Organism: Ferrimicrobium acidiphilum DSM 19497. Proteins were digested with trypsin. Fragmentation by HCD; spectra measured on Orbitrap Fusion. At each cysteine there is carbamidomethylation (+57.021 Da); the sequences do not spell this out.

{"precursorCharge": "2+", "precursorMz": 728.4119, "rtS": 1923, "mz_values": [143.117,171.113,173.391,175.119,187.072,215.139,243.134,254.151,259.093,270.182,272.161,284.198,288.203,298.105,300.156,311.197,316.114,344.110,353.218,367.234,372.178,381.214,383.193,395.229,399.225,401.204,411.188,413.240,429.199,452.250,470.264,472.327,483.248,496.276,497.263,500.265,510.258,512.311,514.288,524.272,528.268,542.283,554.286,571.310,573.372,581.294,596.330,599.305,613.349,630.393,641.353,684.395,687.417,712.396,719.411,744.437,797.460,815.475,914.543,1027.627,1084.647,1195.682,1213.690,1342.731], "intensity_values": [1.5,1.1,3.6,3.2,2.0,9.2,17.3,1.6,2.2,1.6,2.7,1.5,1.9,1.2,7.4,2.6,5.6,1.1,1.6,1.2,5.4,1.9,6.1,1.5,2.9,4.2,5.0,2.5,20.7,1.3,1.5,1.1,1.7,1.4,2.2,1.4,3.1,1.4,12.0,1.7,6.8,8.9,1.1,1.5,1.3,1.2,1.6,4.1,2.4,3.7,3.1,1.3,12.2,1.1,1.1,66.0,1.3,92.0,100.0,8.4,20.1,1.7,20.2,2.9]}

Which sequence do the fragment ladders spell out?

The precursor at m/z 728.4119, charge 2+, has a neutral mass of 1454.809 Da.

y ions: C-terminus first, starting mass water plus a proton (19.018):
y1 175.119: +156.101 = R
y2 288.203: +113.084 = L/I
y4 472.327: +184.124 = possibly A + L/I
y5 573.372: +101.045 = T
y6 630.393: +57.021 = G
y7 687.417: +57.024 = G
y8 744.437: +57.020 = G
y9 815.475: +71.038 = A
y10 914.543: +99.068 = V
y11 1027.627: +113.084 = L/I
y12 1084.647: +57.020 = G
y13 1213.690: +129.043 = E
y14 1342.731: +129.041 = E
Between the last y ion and the whole peptide (MH+): 113.09 = L/I

b ions read from the N-terminal end; the starting point is a proton (1.007):
b2 243.134: +242.127 = possibly E + L/I, or K + N
b3 372.178: +129.044 = E
b4 429.199: +57.021 = G
b5 542.283: +113.084 = L/I
b6 641.353: +99.070 = V
b7 712.396: +71.043 = A

These singly charged ions give only part of the sequence: LEEGLVAGGGT{184.124}LR. Each L may be isoleucine.

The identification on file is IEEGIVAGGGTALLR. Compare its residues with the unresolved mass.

184.124: AL, 184.121 by calculation
Calculated mass 1454.809 Da; observed 1454.809 Da.

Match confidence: 0.99
Assignments: 914.543 [y10], 815.475 [y9], 744.437 [y8], 429.199 [b4], 1213.690 [y13], 1084.647 [y12], 243.134 [b2], 687.417 [y7], 514.288 [a5], 215.139 [a2], 542.283 [b5], 1027.627 [y11], 300.156 [EGI internal], 316.114 [EEG internal], 372.178 [b3], 411.188 [b4-H2O], 401.204 [a4], 630.393 [y6], 175.119 [y1], 641.353 [b6], 1342.731 [y14], 399.225 [EGIV internal], 259.093 [EE internal], 187.072 [EG internal], 288.203 [y2], 524.272 [b5-H2O], 1195.682 [y13-H2O], 270.182 [GIV internal], 143.117 [GI-CO internal], 284.198 [IVA internal], 573.372 [y5], 684.395 [a7], 797.460 [y9-H2O], 298.105 [EEG-H2O internal], 712.396 [b7], 472.327 [y4], 171.113 [GI internal], 719.411 [precursor-H2O²⁺]